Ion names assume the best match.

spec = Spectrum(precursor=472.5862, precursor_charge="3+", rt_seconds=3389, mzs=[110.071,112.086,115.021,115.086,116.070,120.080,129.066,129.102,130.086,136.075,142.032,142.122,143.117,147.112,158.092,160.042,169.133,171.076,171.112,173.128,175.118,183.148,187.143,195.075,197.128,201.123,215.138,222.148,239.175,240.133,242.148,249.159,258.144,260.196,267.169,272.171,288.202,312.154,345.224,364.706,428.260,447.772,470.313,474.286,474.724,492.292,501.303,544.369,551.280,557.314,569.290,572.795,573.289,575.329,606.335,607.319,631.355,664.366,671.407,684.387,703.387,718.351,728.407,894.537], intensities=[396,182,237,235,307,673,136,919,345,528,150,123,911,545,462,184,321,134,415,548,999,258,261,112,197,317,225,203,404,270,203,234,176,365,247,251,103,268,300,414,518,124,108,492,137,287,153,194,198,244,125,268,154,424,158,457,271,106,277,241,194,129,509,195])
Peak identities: {"y1 +R": 175.118, "y2 +L": 288.202, "y5 +PT(-18.01)Y": 631.355, "y6 +P": 728.407, "y6 2+": 364.706, "b2 +AV": 171.112, "b3 +S": 258.144, "y1-NH3": 158.092, "b3-H2O": 240.133, "a2": 143.117, "immonium R-NH3": 112.086, "immonium Y": 136.075}
Peptide: AVSISTEPPT(-18.01)YLR (confidence 85%)
Modifications: dehydration on T10
Theoretical neutral mass: 1414.7456 Da
Share of listed intensity explained: 27%
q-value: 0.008
Taxon: Homo sapiens

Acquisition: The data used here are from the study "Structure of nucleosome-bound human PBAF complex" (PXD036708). The sample analysed here came from Homo sapiens. Recorded for this sample: strain: Expi293F; material: purified recombinant PBAF complex bound to acetylated nucleosome; treatment: DSS cross-linking with ADP-BeF3. The sample was digested using trypsin. Instrument and fragmentation method: Q Exactive, HCD.